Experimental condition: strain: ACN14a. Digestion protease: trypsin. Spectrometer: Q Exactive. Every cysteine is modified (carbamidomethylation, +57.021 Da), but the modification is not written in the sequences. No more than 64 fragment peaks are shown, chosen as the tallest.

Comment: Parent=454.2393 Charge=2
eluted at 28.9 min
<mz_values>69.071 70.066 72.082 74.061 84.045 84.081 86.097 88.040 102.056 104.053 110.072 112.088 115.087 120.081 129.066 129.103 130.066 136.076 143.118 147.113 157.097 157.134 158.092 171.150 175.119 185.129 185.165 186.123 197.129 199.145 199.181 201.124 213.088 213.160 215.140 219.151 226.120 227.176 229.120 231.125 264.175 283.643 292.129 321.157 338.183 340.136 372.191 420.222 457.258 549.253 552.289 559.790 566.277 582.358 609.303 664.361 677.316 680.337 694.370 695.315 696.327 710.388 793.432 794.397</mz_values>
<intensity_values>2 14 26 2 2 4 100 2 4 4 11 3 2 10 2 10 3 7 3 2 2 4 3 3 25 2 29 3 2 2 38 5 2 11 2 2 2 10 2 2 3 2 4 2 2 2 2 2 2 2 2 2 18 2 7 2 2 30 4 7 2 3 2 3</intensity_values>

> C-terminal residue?
Arginine [R].

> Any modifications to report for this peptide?
The answer is no.

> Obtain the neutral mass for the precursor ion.
First m/z − 1.00728, then × 2: 906.464 Da.

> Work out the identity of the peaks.
175.119 [y1 +R] | 338.183 [y2 +Y] | 566.277 [y4 +PM] | 283.643 [y4²⁺] | 695.315 [y5 +E] | 213.160 [b2 +IV] | 158.092 [y1-NH3] | 321.157 [y2-NH3] | 549.253 [y4-NH3] | 677.316 [y5-H2O] | 552.289 [b5-H2O] | 185.165 [a2] | 201.124 [VE-CO internal] | 229.120 [VE internal] | 70.066 [imm P] | 72.082 [imm V] | 84.045 [imm E-H2O] | 86.097 [imm L/I] | 102.056 [imm E] | 104.053 [imm M] | 112.088 [imm R-NH3] | 136.076 [imm Y]

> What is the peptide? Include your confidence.
IVEPMYR
Confidence: 0.99

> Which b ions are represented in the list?
b2.